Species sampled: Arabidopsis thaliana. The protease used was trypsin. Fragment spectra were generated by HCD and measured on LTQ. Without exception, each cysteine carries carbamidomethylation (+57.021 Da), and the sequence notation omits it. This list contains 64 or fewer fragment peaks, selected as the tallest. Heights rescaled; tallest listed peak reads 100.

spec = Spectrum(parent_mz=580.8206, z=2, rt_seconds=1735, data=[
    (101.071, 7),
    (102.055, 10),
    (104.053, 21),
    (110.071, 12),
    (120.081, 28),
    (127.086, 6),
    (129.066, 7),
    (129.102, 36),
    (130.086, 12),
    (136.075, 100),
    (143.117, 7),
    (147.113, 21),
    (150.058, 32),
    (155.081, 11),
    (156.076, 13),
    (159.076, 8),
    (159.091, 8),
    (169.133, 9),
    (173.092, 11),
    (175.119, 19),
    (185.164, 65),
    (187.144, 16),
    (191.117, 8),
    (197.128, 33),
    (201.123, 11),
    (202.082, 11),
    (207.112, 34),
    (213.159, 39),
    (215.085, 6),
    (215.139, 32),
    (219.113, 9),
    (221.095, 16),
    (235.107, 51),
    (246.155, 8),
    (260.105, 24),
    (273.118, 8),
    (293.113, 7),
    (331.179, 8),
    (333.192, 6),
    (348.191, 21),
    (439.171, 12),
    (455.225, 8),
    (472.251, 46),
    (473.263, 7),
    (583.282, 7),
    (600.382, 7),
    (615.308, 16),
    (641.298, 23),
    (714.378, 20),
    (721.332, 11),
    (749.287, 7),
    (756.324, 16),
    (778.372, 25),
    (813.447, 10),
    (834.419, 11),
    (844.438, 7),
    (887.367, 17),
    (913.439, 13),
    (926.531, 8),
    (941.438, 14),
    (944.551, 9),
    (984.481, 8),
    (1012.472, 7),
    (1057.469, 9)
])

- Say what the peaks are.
  147.113 y1 | 472.251 y4 | 714.378 y6 | 813.447 y7 | 926.531 y8 | 235.107 b2 | 348.191 b3 | 129.102 y1-H2O | 130.086 y1-NH3 | 455.225 y4-NH3 | 583.282 y5-H2O | 207.112 a2 | 102.055 imm(E) | 136.075 imm(Y)

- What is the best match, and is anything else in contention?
  YALVLEPNNK
Assignment confidence: very high

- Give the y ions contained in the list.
  y1, y4, y6, y7 and y8.

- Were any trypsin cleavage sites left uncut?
  It has none.